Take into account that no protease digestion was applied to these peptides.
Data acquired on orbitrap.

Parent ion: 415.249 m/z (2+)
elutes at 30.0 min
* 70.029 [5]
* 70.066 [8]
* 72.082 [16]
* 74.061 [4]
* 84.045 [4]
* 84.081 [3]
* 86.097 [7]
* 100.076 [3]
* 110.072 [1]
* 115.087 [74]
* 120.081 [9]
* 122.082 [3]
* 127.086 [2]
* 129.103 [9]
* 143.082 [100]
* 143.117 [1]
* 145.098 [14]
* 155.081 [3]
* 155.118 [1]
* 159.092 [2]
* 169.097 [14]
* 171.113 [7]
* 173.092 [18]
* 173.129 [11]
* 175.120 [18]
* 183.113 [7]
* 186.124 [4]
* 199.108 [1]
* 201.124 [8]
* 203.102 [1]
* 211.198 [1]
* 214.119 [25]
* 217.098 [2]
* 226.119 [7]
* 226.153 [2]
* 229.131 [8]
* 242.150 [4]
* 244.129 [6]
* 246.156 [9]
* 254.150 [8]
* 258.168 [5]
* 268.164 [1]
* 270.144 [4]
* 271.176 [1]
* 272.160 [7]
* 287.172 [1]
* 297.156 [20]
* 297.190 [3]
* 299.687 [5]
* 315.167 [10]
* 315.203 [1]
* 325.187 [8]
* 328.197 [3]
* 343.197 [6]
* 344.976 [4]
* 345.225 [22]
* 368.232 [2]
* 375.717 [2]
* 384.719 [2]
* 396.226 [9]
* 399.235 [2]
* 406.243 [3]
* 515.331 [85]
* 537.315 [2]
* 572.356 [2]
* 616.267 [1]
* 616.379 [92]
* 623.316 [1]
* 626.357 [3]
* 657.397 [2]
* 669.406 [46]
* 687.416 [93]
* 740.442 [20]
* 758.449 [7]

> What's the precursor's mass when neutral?
828.483 Da, i.e. (m/z − 1.00728) × 2.

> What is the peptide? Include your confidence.
AAATVAVAR (0.99)

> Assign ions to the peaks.
b2 (143.082) | y7 (687.416) | y6 (616.379) | y5 (515.331) | a2 (115.087) | y7-H2O (669.406) | b3 (214.119) | y3 (345.225) | y8-H2O (740.442) | b4-H2O (297.156) | y1 (175.120) | internal AT (173.092) | immonium V (72.082) | internal AT-CO (145.098) | internal TV-CO (173.129) | b4 (315.167) | y2 (246.156) | b5-H2O (396.226) | internal ATV-H2O (254.150) | internal TV (201.124) | y2-NH3 (229.131) | internal ATV (272.160) | internal AAT-H2O (226.119) | y8 (758.449) | internal TV-H2O (183.113) | internal VA (171.113) | internal AATV (343.197) | internal AAT (244.129) | y5^2 (258.168) | y6-H2O^2 (299.687) | a3 (186.124) | internal AVA (242.150) | immonium T (74.061) | y3-NH3 (328.197) | p-H2O^2 (406.243) | internal AT-H2O (155.081) | y4-NH3 (399.235) | internal VA-CO (143.117) | a4 (287.172)